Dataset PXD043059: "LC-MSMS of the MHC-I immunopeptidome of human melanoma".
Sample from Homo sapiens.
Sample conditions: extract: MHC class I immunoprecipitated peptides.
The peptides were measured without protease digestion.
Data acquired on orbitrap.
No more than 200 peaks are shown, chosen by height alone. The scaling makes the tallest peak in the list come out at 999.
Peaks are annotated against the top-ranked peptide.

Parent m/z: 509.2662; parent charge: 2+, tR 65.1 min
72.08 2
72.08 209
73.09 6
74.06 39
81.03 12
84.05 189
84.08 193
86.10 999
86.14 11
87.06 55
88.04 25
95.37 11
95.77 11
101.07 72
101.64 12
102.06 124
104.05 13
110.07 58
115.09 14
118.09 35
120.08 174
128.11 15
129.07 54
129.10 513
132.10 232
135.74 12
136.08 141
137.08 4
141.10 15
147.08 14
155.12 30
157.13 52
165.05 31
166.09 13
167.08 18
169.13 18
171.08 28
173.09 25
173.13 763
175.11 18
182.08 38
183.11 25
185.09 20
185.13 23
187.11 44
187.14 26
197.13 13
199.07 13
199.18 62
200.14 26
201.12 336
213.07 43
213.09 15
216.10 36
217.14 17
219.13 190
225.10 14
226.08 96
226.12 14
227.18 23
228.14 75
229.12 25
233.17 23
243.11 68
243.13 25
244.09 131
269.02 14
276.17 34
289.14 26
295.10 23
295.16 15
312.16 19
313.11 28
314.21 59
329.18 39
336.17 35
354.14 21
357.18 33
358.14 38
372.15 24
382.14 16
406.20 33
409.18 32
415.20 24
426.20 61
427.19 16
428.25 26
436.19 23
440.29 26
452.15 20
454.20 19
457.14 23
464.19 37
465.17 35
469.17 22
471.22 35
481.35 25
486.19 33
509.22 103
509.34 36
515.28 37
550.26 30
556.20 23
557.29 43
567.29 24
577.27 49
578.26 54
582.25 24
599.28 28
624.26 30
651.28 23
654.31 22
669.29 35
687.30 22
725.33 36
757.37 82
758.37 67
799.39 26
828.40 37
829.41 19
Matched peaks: 86.10 (Imm-L/I), 173.13 (a2), 201.12 (b2), 132.10 (y1), 219.13 (y2), 84.05 (Imm-E-H2O), 102.06 (Imm-E), 101.07 (Imm-Q), 314.21 (b3), 87.06 (Imm-N), 557.29 (b5), 329.18 (y3-H2O), 358.14 (internal-NEN), 471.22 (internal-INEN), 486.19 (internal-NENQ), 357.18 (internal-INE), 799.39 (b7), 428.25 (b4), 183.11 (b2-H2O), 687.30 (y6-NH3), 654.31 (b6-NH3)
Candidates, best first: {"SLINENQSL": "confident"}
Mods: none
Elemental formula: C42H72N12O17
Calculated monoisotopic mass: 1016.5138 Da
Precursor mass error: +3.9 ppm
Backbone bonds with an ion: 6 of 8
Protein: CASP8-associated protein 2 (CASP8AP2, Q9UKL3)
Species: Homo sapiens